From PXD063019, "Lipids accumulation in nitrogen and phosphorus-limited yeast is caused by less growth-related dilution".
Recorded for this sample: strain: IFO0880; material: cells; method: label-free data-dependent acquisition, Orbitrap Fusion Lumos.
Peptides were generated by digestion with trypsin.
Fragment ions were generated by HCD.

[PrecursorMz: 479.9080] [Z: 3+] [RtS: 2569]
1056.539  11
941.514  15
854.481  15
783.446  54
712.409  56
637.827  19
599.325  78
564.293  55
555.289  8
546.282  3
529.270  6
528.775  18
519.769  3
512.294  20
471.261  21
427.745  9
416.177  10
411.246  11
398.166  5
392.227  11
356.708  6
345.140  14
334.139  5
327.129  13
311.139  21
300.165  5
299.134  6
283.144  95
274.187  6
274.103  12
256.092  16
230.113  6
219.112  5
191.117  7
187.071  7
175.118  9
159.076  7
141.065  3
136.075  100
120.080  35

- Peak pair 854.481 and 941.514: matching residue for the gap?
  Subtraction gives 87.033, which matches the residue mass of serine (S) (87.032).

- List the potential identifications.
  YFADSAALSTHVR
ID confidence: 99%
Runners-up: none close

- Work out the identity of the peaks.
  120.080: Imm-F, 136.075: Imm-Y, 141.065: int(SA-H2O), 159.076: int(SA), 175.118: y1+, 187.071: int(AD), 191.117: int(FA-CO), 219.112: int(FA), 230.113: int(SAA), 256.092: int(ADS-H2O), 274.103: int(ADS), 274.187: y2+, 283.144: a2+, 300.165: y5++, 311.139: b2+, 334.139: int(FAD), 345.140: int(ADSA), 356.708: y6++, 392.227: y7++, 411.246: y3+, 427.745: y8++, 471.261: y9++, 512.294: y4+, 519.769: y10-H2O++, 528.775: y10++, 555.289: y11-H2O++, 564.293: y11++, 599.325: y5+, 637.827: y12++, 712.409: y6+, 783.446: y7+, 854.481: y8+, 941.514: y9+, 1056.539: y10+

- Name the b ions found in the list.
  b2.

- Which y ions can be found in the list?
  y1, y2, y3, y4, y5, y6, y7, y8, y9, y10, y11 and y12.

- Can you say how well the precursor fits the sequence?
  Since the calculated m/z is 479.9089, the error works out to -1.8 ppm.

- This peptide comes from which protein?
  FGENESH: predicted gene_1.802 protein (FGENESH: predicted gene_1.802, A0A0K3CCP7, Rhodotorula toruloides), residues 90 to 102; it is shared, with other genes numbering 2.